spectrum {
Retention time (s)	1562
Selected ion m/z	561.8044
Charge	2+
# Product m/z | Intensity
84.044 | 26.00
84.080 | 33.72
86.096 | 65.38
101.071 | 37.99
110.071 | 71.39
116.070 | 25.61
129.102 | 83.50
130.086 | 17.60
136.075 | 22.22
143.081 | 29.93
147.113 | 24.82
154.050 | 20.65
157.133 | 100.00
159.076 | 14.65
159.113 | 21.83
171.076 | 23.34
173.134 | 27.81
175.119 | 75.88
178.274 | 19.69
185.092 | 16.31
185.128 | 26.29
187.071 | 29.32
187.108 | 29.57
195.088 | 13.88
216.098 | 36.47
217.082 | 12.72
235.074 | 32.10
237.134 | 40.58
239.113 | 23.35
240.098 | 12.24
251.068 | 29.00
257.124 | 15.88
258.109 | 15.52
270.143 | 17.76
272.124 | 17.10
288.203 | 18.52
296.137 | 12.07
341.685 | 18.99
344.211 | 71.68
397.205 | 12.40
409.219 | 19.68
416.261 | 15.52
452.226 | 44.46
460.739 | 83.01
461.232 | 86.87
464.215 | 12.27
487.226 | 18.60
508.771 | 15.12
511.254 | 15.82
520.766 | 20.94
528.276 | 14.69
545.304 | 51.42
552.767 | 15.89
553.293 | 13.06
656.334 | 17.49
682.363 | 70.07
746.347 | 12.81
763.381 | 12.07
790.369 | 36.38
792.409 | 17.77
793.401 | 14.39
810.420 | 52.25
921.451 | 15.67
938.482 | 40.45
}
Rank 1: AIQQHEQIR
Conf.: high, 99%
Mass error: +0.1 ppm
Share of listed intensity explained: 50%
Bond coverage: 7 of 8
Precursor neutral mass: 1121.594 Da
Cleavage: one end was not made by the enzyme
Order not shown by the fragments: A1-I2
Matched peaks: y1 (175.119); y2 (288.203); y3 (416.261); y4 (545.304); y5 (682.363); y5(2+) (341.685); y6 (810.420); y7 (938.482); b2 (185.128); y4-NH3 (528.276); y6-H2O (792.409); y6-NH3 (793.401); y6-NH3(2+) (397.205); y7-NH3 (921.451); y7-H2O(2+) (460.739); y7-NH3(2+) (461.232); a2 (157.133); precursor-NH3(2+) (553.293); int EQ-H2O (240.098); int QQ (257.124); int EQ (258.109); imm. E-H2O (84.044); imm. L/I (86.096); imm. Q (101.071); imm. H (110.071)

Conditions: Digest: trypsin. Fragmentation was carried out by HCD, with Orbitrap Fusion Lumos as the instrument.